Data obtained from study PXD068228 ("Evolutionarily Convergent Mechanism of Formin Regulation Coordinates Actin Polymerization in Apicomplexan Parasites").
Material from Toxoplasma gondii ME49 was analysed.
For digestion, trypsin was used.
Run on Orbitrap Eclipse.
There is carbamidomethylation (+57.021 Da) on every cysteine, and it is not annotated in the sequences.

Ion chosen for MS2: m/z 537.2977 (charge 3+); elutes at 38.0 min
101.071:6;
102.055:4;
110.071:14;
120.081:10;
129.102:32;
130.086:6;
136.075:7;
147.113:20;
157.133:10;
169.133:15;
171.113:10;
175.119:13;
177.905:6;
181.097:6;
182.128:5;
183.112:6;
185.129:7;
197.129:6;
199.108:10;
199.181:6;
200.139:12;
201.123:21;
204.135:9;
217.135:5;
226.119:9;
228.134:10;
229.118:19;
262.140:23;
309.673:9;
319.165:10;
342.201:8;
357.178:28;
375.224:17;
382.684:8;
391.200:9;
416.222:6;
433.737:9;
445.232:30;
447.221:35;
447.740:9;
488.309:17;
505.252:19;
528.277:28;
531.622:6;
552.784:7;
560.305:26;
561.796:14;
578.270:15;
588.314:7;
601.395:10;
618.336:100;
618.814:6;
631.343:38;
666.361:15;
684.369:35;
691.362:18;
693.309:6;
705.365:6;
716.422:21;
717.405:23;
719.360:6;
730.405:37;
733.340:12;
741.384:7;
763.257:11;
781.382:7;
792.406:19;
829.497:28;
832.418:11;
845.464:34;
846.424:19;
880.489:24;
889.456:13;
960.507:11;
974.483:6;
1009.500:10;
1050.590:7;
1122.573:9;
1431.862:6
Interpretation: KKHEEELDLIIDK
Confidence: 99%
Formula: C71H120N18O24; Monoisotopic mass: 1608.8723 Da; Precursor mass error: -0.6 ppm; Bond coverage: 9 of 12; Source protein: C2H2-type domain-containing protein (TGME49_293630, A0A125YPX6); Residues: 631-643; Neutral mass: 1608.871 Da; Order taken from the database: H3-E6
Fragment ions:
y1: 147.113
y2: 262.140
y3: 375.224
y4: 488.309
y5: 601.395
y6: 716.422
y7: 829.497
y12^2: 741.384
b2^2: 129.102
b6: 781.382
b6^2: 391.200
b7^2: 447.740
b8: 1009.500
b8^2: 505.252
b9: 1122.573
b9^2: 561.796
b10^2: 618.336
y1-NH3: 130.086
b6-NH3^2: 382.684
b9-H2O^2: 552.784
b11-NH3^2: 666.361
prec-NH3^3: 531.622
int. LDL: 342.201
E immonium: 102.055
H immonium: 110.071